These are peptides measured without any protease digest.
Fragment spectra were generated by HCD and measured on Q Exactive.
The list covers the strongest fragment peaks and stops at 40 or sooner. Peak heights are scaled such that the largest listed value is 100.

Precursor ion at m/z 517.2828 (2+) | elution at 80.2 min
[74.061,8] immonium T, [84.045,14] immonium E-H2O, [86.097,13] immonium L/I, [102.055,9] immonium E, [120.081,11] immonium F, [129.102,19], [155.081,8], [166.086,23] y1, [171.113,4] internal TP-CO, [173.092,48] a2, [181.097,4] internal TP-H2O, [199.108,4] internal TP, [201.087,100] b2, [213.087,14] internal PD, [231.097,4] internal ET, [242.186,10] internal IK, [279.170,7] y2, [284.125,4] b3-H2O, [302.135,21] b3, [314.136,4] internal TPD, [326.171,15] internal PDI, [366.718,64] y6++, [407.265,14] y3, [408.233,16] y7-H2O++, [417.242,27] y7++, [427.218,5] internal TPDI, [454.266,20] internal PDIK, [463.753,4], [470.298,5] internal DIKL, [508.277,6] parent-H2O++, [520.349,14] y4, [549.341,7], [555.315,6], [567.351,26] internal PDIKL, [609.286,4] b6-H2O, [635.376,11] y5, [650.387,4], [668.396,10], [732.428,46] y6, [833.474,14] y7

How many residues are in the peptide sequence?
9 residues long.

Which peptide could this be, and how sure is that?
AETPDIKLF
Est. probability: 0.99

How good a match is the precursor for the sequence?
Compared with the calculated m/z (517.2819), the error amounts to +1.8 ppm.